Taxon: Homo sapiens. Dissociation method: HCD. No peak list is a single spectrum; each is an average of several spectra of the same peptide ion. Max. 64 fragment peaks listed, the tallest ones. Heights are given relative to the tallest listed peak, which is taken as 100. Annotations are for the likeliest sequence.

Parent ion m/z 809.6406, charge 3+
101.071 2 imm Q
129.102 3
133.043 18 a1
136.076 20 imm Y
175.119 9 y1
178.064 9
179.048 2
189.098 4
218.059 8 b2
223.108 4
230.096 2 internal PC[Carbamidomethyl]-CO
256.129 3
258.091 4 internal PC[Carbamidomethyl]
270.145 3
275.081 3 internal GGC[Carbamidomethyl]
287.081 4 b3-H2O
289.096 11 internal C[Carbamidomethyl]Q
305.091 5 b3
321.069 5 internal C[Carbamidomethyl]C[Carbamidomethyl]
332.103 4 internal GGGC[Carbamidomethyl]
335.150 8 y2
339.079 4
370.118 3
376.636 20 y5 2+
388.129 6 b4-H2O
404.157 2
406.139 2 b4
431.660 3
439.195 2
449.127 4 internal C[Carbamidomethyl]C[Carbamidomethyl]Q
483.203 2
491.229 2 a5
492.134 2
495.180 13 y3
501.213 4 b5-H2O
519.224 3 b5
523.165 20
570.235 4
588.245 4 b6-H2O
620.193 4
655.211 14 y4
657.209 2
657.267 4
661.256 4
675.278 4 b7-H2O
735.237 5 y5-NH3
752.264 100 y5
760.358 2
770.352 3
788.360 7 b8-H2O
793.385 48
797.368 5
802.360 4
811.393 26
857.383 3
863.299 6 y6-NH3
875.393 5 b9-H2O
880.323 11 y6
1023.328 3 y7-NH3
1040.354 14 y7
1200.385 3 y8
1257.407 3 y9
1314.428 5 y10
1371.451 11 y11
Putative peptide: C[Carbamidomethyl]GSTLSSLSYGGGC[Carbamidomethyl]C[Carbamidomethyl]QPC[Carbamidomethyl]C[Carbamidomethyl]C[Carbamidomethyl]R [99%]
Modifications: carbamidomethylation on C1, carbamidomethylation on C14, carbamidomethylation on C15, carbamidomethylation on C18, carbamidomethylation on C19 and carbamidomethylation on C20; Molecular formula: C91H147N31O35S6; Intensity explained: 67%; Residues whose order the peaks leave open: C1-G2, S6-Y10